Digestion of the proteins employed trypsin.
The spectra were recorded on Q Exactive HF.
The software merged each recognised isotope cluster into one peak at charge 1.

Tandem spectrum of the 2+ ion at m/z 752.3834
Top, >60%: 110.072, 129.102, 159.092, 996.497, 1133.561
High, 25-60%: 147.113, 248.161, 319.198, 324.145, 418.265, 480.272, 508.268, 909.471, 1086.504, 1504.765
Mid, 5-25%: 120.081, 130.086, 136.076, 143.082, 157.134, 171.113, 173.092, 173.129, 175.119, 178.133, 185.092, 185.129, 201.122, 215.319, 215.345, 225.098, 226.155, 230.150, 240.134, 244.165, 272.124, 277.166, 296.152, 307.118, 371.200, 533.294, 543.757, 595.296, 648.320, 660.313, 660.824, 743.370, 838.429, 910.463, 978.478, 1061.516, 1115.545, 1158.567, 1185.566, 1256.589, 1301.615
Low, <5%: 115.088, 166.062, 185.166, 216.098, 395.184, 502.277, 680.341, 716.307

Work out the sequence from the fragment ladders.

The precursor is at m/z 752.3834, its charge is 2+, and its neutral mass is 1502.752 Da.

y series, read from the C-terminus, starting from water plus a proton (19.018):
y1 147.113: +128.095 = K
y2 248.161: +101.048 = T
y3 319.198: +71.037 = A
y4 418.265: +99.067 = V
y5 533.294: +115.029 = D
y? 838.429: +305.135 = a gap, not read here
y? 909.471: +71.042 = A
y? 996.497: +87.026 = S
y? 1133.561: +137.064 = H
Step from the last y ion to MH+: 370.20 = a gap, not read here

b ions in order from the N-terminus, measured from a proton (1.007):
b2 185.129: +184.122 = a gap (could be A + L/I, in either order)
b4 508.268: +323.139 = a gap (could be H + W, in either order)
b5 595.296: +87.028 = S
b? 1086.504: +491.208 = a gap, not read here
b? 1185.566: +99.062 = V
b? 1256.589: +71.023 = A
Remainder from the last b ion to MH+ minus water: 229.16 = a gap (could be K + T, in either order)

Across the two ladders, b 185.129 to the complement of y 1133.561: 186.08 = W

Together the steps give [184.122]WHSA[305.135]DVATK, with each open stretch written as its mass.

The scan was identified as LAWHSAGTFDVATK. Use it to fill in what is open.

184.122: LA, 184.121 by calculation
305.135: GTF, 305.138 by calculation
Calculated mass 1502.752 Da; observed 1502.752 Da.

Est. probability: 0.99
Fragment annotation: y10 996.497, imm W 159.092, y11 1133.561, imm H 110.072, y1-H2O 129.102, y2 248.161, y1 147.113, y4 418.265, a4 480.272, y3 319.198, int WH 324.145, b4 508.268, b10 1086.504, y9 909.471, y8 838.429, y1-NH3 130.086, y11-H2O 1115.545, imm F 120.081, int HS 225.098, int WH-CO 296.152, y12(2+) 660.313, y12-H2O 1301.615, b12 1256.589, b2 185.129, b5 595.296, b10(2+) 543.757, y10-H2O 978.478, y2-H2O 230.150, precursor-H2O(2+) 743.370, b11 1185.566, int AT 173.092, a2 157.134, b6-H2O 648.320, y5 533.294, int VA 171.113, int AWH 395.184, int SAG 216.098